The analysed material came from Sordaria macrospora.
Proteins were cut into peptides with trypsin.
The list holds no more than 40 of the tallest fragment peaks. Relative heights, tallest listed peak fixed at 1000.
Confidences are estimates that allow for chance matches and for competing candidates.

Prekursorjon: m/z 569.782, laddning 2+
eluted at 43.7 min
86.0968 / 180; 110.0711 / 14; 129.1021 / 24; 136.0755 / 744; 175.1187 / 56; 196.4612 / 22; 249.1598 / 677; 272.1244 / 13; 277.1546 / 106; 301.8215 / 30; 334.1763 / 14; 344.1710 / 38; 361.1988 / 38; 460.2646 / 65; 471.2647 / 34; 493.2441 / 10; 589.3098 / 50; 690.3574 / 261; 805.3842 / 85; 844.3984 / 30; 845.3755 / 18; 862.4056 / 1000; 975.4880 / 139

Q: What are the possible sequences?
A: {"YLGDTEVWR": "99%"}

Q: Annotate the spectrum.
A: 86.0968 imm L/I; 136.0755 imm Y; 175.1187 y1; 249.1598 a2; 277.1546 b2; 334.1763 b3; 344.1710 y2-NH3; 361.1988 y2; 460.2646 y3; 589.3098 y4; 690.3574 y5; 805.3842 y6; 844.3984 y7-H2O; 845.3755 y7-NH3; 862.4056 y7; 975.4880 y8

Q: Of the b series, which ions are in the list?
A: b2 and b3.

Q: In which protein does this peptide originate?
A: Peptide N-acetyl-beta-D-glucosaminyl asparaginase amidase A N-terminal domain-containing protein (SMACR_08359, A0A8S8ZKQ0), residues 245 to 253.